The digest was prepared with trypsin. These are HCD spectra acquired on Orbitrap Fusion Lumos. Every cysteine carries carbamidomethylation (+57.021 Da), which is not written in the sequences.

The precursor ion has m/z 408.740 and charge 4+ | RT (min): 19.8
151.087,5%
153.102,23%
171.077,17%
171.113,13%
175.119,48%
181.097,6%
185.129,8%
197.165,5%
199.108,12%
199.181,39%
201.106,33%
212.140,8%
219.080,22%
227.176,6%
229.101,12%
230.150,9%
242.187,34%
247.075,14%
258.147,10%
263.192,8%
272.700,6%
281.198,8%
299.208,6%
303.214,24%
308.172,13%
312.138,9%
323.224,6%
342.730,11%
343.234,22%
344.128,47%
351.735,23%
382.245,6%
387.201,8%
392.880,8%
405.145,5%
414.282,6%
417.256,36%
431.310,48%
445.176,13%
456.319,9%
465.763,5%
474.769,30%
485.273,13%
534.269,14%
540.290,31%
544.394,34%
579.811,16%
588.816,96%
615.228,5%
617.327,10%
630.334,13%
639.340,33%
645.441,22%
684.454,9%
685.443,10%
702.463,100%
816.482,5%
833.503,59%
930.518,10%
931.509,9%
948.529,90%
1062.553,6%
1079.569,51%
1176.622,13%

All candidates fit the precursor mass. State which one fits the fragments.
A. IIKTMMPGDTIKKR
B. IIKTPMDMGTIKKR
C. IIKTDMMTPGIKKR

Answer: B (IIKTPMDMGTIKKR). Number of matched b and y ions: 13 for A, 21 for B and 11 for C.

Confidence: very high
Labelled peaks: y1 175.119, y2 303.214, y3 431.310, y4 544.394, y4²⁺ 272.700, y5 645.441, y5²⁺ 323.224, y6 702.463, y6²⁺ 351.735, y7 833.503, y7²⁺ 417.256, y8 948.529, y8²⁺ 474.769, y9 1079.569, y9²⁺ 540.290, y10 1176.622, y10²⁺ 588.816, y10³⁺ 392.880, y11²⁺ 639.340, b2 227.176, b4 456.319, y3-NH3 414.282, y6-H2O 684.454, y6-NH3 685.443, y6-H2O²⁺ 342.730, y7-NH3 816.482, y8-H2O 930.518, y8-NH3 931.509, y8-H2O²⁺ 465.763, y9-NH3 1062.553, y10-H2O²⁺ 579.811, y11-H2O²⁺ 630.334, a2 199.181, TP-CO internal 171.113, TP-H2O internal 181.097, TP internal 199.108, PM-CO internal 201.106, KT-H2O internal 212.140, MD-CO internal 219.080, PM internal 229.101, KT internal 230.150, IK internal 242.187, MD internal 247.075, IKT internal 343.234, PMD internal 344.128, DMGT internal 405.145, TPMD internal 445.176